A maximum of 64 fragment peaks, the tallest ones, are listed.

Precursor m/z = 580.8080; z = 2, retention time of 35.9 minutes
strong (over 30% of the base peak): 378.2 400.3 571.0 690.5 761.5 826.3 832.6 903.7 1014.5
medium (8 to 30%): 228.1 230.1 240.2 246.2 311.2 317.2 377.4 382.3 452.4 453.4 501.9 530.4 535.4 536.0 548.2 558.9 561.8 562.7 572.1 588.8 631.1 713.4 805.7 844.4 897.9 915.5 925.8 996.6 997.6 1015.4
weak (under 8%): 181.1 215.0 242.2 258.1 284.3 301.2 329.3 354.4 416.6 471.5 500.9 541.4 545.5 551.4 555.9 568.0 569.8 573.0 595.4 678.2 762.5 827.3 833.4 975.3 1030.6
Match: ASVAAAC[+57.0215]NVAVK - 99%
Mods: carbamidomethylation on C7
Calculated mass: 1159.6019 Da
Share of listed intensity explained: 63%
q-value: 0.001
Assigned peaks: 246.2 -> y2 +VK; 317.2 -> y3 +A; 416.6 -> y4 +V; 530.4 -> y5 +N; 690.5 -> y6 +C[+57.0215]; 761.5 -> y7 +A; 832.6 -> y8 +A; 903.7 -> y9 +A; 452.4 -> y9^2+; 501.9 -> y10^2+ +V; 545.5 -> y11^2+ +S; 258.1 -> b3 +ASV; 329.3 -> b4 +A; 400.3 -> b5 +A; 471.5 -> b6 +A; 844.4 -> b9 +C[+57.0215]NV; 915.5 -> b10 +A; 1014.5 -> b11 +V; 240.2 -> b3-H2O; 311.2 -> b4-H2O; 382.3 -> b5-H2O; 453.4 -> b6-H2O; 996.6 -> b11-H2O; 230.1 -> a3; 301.2 -> a4; 762.5 -> y7 M+1; 833.4 -> y8 M+1; 1015.4 -> b11 M+1

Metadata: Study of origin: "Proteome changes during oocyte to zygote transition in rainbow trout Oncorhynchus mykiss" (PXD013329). Taxon: Oncorhynchus mykiss. Recorded for this sample: material: egg; extract: 1% SDS lysate, in-gel trypsin digest. Proteins were cut into peptides with trypsin. The fragmentation method was CID, and the measurements were made on LTQ Orbitrap Elite. Fragment m/z values are accurate only to about 0.5.